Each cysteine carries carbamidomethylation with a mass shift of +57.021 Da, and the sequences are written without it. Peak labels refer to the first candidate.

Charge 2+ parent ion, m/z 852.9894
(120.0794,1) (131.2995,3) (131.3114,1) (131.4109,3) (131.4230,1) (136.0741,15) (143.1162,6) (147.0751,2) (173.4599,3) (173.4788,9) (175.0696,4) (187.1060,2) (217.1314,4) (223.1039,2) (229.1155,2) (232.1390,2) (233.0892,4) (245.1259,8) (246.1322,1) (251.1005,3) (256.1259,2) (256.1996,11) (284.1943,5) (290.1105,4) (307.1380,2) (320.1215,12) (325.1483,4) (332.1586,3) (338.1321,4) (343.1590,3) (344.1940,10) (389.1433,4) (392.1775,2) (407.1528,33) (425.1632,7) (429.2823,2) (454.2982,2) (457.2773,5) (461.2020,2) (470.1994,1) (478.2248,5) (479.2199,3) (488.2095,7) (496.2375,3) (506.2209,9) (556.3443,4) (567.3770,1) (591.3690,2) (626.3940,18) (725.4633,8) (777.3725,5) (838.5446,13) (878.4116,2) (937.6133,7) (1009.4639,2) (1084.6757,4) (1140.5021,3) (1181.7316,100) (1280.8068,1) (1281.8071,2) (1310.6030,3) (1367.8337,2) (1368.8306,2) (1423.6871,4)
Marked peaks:
120.0794  immonium F
136.0741  immonium Y
147.0751  a2
175.0696  b2
187.1060  internal SV
217.1314  internal PF-CO
223.1039  internal SY-CO
232.1390  y2
233.0892  internal SY-H2O
245.1259  internal PF
251.1005  internal SY
320.1215  b3-H2O
338.1321  b3
344.1940  internal VPF
407.1528  b4-H2O
425.1632  b4
457.2773  internal PFVI
506.2209  b5-H2O
556.3443  internal PFVIV
591.3690  y11^2+
626.3940  y6
725.4633  y7
838.5446  y8
937.6133  y9
1084.6757  y10
1181.7316  y11
1280.8068  y12
1281.8071  y12 13C
1367.8337  y13
1368.8306  y13 13C
Candidate peptides:
1. SSYSVPFVIVPLALGR, probability 0.99
Chemical formula: C81H129N19O21
Theoretical neutral mass: 1703.9610 Da
Precursor mass error: +1.9 ppm
Share of listed intensity explained: 72%
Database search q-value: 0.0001

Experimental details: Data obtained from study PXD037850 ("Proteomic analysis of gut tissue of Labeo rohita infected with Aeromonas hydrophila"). The origin of the sample is Labeo rohita. The sample: material: intestine tissue; treatment: vehicle (PBS injection); time: 48 hours post infection. The proteins underwent trypsin digestion. Fragmentation: HCD; instrument: Orbitrap Fusion.